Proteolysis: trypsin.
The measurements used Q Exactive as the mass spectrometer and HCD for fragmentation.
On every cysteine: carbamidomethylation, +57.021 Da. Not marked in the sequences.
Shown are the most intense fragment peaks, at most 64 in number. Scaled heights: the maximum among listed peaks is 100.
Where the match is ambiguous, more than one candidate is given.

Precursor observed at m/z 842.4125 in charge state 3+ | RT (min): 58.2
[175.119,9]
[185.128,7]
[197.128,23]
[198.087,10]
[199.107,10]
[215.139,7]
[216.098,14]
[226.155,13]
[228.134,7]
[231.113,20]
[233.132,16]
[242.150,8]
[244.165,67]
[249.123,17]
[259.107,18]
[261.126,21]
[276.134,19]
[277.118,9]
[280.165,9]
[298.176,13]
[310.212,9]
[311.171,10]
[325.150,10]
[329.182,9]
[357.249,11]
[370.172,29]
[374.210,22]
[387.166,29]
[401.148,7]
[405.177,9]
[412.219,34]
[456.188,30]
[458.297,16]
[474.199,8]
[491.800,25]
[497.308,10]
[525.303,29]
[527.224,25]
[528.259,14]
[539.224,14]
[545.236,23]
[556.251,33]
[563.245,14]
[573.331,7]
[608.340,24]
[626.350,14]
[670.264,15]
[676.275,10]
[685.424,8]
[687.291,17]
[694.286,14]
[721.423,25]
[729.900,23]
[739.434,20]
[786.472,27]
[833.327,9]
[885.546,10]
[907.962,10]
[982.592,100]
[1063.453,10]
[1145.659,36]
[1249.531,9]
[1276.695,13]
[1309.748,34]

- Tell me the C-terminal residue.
  Lysine (K).

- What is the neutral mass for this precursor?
  By the relation M = (m/z − 1.00728) × 3, M is 2524.216 Da.

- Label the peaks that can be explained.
  197.13 -> internal-PV; 198.09 -> internal-QS-H2O; 199.11 -> internal-PT; 215.14 -> internal-IT; 216.10 -> internal-QS; 226.16 -> y(2)-H2O; 228.13 -> internal-NI; 244.17 -> y(2); 249.12 -> a(2); 259.11 -> b(2)-H2O; 276.13 -> internal-FQ; 277.12 -> b(2); 280.17 -> internal-PVT-H2O; 298.18 -> internal-PVT; 311.17 -> internal-TNI-H2O; 329.18 -> internal-TNI; 357.25 -> y(3); 370.17 -> internal-PTGN; 387.17 -> b(3)-H2O; 405.18 -> b(3); 412.22 -> internal-PVTN; 458.30 -> y(4); 474.20 -> b(4)-H2O; 491.80 -> y(9)(2+); 525.30 -> internal-PVTNI; 545.24 -> b(5)-H2O; 556.25 -> internal-PTGNW; 563.25 -> b(5); 573.33 -> y(10)(2+); 626.35 -> internal-PVTNIT; 676.28 -> b(6)-H2O; 685.42 -> y(6); 687.29 -> internal-PTGNWM; 694.29 -> b(6); 786.47 -> y(7); 885.55 -> y(8); 907.96 -> y(16)-NH3(2+); 982.59 -> y(9); 1063.45 -> b(10); 1145.66 -> y(10); 1249.53 -> b(11); 1276.70 -> y(11)

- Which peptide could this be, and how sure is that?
  EFQSAMPTGNWMYPVTNITLPK (prob. 99%)

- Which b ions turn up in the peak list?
  b2, b3, b5, b6, b10 and b11.

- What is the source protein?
  Thiamine-binding periplasmic protein (tbpA, B6EPV6), residues 281 to 302.

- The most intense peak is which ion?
  That's y(9) at m/z 982.592, in other words the last 9 residues (PVTNITLPK), charge 1+.